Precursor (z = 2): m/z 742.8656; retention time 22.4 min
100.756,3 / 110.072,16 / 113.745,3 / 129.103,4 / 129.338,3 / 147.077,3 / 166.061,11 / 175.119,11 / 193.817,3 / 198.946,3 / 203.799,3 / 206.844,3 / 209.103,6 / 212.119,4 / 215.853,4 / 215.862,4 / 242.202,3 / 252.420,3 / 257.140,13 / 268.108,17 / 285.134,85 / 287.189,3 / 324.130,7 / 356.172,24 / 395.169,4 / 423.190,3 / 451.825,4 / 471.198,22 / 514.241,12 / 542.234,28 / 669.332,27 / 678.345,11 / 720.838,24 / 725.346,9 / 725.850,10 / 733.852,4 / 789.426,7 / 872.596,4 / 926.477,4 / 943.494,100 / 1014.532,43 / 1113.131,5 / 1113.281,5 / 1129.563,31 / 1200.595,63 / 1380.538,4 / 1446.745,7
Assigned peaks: y1 +R 175.119, y9 789.426, y11 +PG 943.494, y12 +A 1014.532, y13 +D 1129.563, y14 +A 1200.595, y15^2 +H 669.332, b2 +FH 285.134, b3 +A 356.172, b4 +D 471.198, b5 +A 542.234, y11-NH3 926.477, a2 257.140, a5 514.241, internal-HA 209.103, internal-HAD 324.130, internal-HADA 395.169, immonium H 110.072
Rank 1: FHADAPGGGLGGSSVR
Reliability: 90%
PTMs: none
Calculated mass: 1483.7168 Da
Precursor error: -0.1 ppm
Intensity explained: 75%
Backbone bonds with an ion: 7 of 15
Species: Mycobacterium tuberculosis
Order not fixed by the main ion series: P6-G7, G8-V15

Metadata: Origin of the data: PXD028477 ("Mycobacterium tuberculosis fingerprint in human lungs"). Organisms in this study: Homo sapiens and Mycobacterium tuberculosis H37Rv. Recorded for this sample: material: exhaled breath condensate; extract: total protein, trypsin digest. Proteins were digested with trypsin. Run on Q Exactive HF-X.